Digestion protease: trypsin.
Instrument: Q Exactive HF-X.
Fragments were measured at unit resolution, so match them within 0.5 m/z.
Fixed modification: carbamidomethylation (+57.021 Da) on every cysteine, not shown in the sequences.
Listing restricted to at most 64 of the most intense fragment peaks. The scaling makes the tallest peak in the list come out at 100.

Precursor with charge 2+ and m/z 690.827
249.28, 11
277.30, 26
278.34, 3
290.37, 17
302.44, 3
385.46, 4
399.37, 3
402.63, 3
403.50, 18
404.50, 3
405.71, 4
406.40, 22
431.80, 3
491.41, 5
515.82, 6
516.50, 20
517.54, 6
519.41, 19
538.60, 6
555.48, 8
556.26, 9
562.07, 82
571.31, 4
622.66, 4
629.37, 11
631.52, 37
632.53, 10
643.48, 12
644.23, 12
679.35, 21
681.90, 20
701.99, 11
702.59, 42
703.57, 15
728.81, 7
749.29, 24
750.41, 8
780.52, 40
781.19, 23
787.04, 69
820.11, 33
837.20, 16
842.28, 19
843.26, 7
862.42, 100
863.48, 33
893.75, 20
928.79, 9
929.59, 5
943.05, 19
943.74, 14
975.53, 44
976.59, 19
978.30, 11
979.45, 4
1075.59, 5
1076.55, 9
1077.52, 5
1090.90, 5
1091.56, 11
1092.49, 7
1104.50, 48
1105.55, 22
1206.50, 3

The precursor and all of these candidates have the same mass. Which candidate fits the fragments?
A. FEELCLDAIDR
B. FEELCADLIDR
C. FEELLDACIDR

Which one? B, FEELCADLIDR. Per candidate, the matched b and y ions number 14 for A, 17 for B and 14 for C.

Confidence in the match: firm, 99%
Annotated peaks:
  249.28 a2
  277.30 b2
  290.37 y2
  385.46 y3-H2O
  403.50 y3
  404.50 y3 M+1
  406.40 b3
  431.80 y7^2
  491.41 a4
  516.50 y4
  517.54 y4 M+1
  519.41 b4
  631.52 y5
  632.53 y5 M+1
  679.35 b5
  681.90 precursor-H2O^2
  702.59 y6
  703.57 y6 M+1
  862.42 y7
  863.48 y7 M+1
  975.53 y8
  976.59 y8 M+1
  1091.56 b9
  1092.49 b9 M+1
  1104.50 y9
  1105.55 y9 M+1